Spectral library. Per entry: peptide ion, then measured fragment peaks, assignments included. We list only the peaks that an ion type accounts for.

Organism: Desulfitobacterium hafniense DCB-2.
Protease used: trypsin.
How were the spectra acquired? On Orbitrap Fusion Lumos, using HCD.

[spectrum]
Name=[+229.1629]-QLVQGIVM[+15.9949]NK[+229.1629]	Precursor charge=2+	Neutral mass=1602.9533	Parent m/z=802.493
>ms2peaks
230.172(100) <tag ion>
299.174(6) <int. QGI>
330.237(32) <a1>
358.232(94) <b1>
376.279(20) <y1>
398.243(6) <int. LVQG>
443.322(23) <a2>
471.318(81) <b2>
490.324(21) <y2>
542.392(15) <a3>
570.387(54) <b3>
573.361(40) <y3-CH4SO>
637.360(3) <y3>
670.451(7) <a4>
672.431(28) <y4-CH4SO>
698.446(35) <b4>
755.468(51) <b5>
770.492(60) <p-CH4SO++>
785.516(6) <y5-CH4SO>
840.558(23) <a6>
842.538(31) <y6-CH4SO>
868.553(38) <b6>
906.537(3) <y6>
939.627(18) <a7>
967.623(21) <b7>
970.597(24) <y7-CH4SO>
1050.660(6) <b8-CH4SO>
1069.667(16) <y8-CH4SO>
1164.706(4) <b9-CH4SO>
1182.748(12) <y9-CH4SO>
Estimated confidence: 0.99

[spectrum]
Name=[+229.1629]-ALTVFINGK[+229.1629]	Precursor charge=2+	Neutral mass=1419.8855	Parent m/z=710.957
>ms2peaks
120.082(4) <immonium F>
230.172(100) <tag ion>
273.215(29) <a1>
301.210(62) <b1>
348.195(5) <int. TVF>
376.279(15) <y1>
386.300(14) <a2>
414.295(45) <b2>
433.301(27) <y2>
487.349(9) <a3>
497.333(15) <b3-H2O>
515.344(64) <b3>
530.318(5) <y3-NH3>
547.345(41) <y3>
586.418(11) <a4>
596.402(15) <b4-H2O>
614.413(50) <b4>
660.430(31) <y4>
701.951(4) <p-H2O++>
702.445(4) <p-NH3++>
733.488(9) <a5>
761.482(56) <b5>
790.473(4) <y5-NH3>
807.499(46) <y5>
846.571(5) <a6>
874.567(23) <b6>
906.568(21) <y6>
988.611(10) <b7>
1007.616(23) <y7>
1045.634(4) <b8>
1120.702(19) <y8>
Estimated confidence: 0.99

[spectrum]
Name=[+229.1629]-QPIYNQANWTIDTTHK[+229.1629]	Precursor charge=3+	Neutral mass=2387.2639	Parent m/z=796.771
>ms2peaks
101.072(7) <immonium Q>
110.072(41) <immonium H>
136.077(30) <immonium Y>
159.093(54) <immonium W>
230.172(88) <tag ion>
239.116(9) <int. TH>
243.111(12) <int. NQ>
257.174(19) <y2++>
278.116(17) <int. YN>
307.698(8) <y3++>
330.237(27) <a1>
358.233(91) <b1>
376.280(69) <y1>
455.287(17) <b2>
513.340(66) <y2>
540.376(20) <a3>
568.372(100) <b3>
614.388(30) <y3>
703.441(17) <a4>
715.437(37) <y4>
731.436(57) <b4>
830.465(53) <y5>
845.481(40) <b5>
943.549(40) <y6>
973.538(33) <b6>
1044.590(54) <y7>
1158.619(40) <b8>
1230.680(12) <y8>
Estimated confidence: 0.99

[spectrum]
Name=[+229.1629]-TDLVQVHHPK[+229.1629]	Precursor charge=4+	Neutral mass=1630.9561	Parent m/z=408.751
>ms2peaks
101.072(1) <immonium Q>
110.073(22) <immonium H>
200.142(2) <int. VQ-CO>
209.142(1) <int. VH-CO>
228.137(2) <int. VQ>
230.173(12) <tag ion>
235.122(2) <int. HP>
237.138(5) <int. VH>
237.171(4) <y2++>
247.133(6) <int. HH-CO>
275.129(8) <int. HH>
303.227(1) <a1>
305.702(6) <y3++>
331.222(5) <b1>
365.198(7) <int. QVH>
374.198(2) <int. VHH>
374.232(2) <y4++>
376.281(17) <y1>
428.240(1) <b2-H2O>
446.251(100) <b2>
456.253(1) <int. DLVQ>
473.335(80) <y2>
479.285(3) <y6-NH3++>
531.342(7) <a3>
559.337(31) <b3>
592.385(2) <y3-H2O>
610.396(6) <y3>
630.411(1) <a4>
658.406(4) <b4>
786.467(2) <b5>
Estimated confidence: 0.99

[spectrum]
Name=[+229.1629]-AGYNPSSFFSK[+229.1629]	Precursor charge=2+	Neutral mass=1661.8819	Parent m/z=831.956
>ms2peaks
120.082(6) <immonium F>
136.077(5) <immonium Y>
167.083(3) <int. PS-H2O>
185.094(3) <int. PS>
212.104(3) <int. NP>
230.172(100) <tag ion>
273.215(20) <a1>
278.117(3) <int. YN>
301.210(24) <b1>
330.237(6) <a2>
358.232(35) <b2>
376.279(16) <y1>
419.195(4) <int. PSSF>
463.312(24) <y2>
493.302(37) <a3>
521.297(33) <b3>
607.346(24) <a4>
610.383(21) <y3>
635.341(56) <b4>
732.394(4) <b5>
757.451(14) <y4>
791.429(6) <a6>
819.426(9) <b6>
826.474(3) <y5-H2O>
844.483(14) <y5>
878.465(10) <a7>
888.449(8) <b7-H2O>
906.458(10) <b7>
931.515(7) <y6>
1010.558(6) <y7-H2O>
1025.533(8) <a8>
1028.570(43) <y7>
1035.519(3) <b8-H2O>
1053.530(9) <b8>
1142.612(6) <y8>
1200.599(5) <b9>
1287.633(4) <b10>
1362.706(5) <y10>
Estimated confidence: 0.99

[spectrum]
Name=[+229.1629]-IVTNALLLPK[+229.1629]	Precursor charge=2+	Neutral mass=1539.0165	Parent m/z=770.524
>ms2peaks
216.100(2) <int. TN>
230.172(60) <tag ion>
287.137(6) <int. TNA>
298.215(2) <int. ALL>
299.174(3) <int. NAL>
315.169(2) <int. VTN>
315.262(23) <a1>
343.257(38) <b1>
376.279(14) <y1>
386.207(4) <int. VTNA>
400.222(5) <int. TNAL>
412.260(2) <int. NALL>
414.332(5) <a2>
442.327(23) <b2>
473.333(100) <y2>
515.381(2) <a3>
525.365(1) <b3-H2O>
543.375(12) <b3>
568.408(2) <y3-H2O>
586.418(18) <y3>
629.424(4) <a4>
639.408(2) <b4-H2O>
657.419(22) <b4>
699.503(9) <y4>
700.462(8) <a5>
728.457(43) <b5>
762.009(4) <p-NH3++>
812.588(5) <y5>
813.546(6) <a6>
824.516(3) <b6-NH3>
841.542(53) <b6>
883.625(4) <y6>
926.631(4) <a7>
937.600(3) <b7-NH3>
954.626(45) <b7>
997.669(3) <y7>
1039.717(2) <a8>
1050.685(1) <b8-NH3>
1067.712(18) <b8>
1098.717(5) <y8>
1197.787(4) <y9>
Estimated confidence: 0.99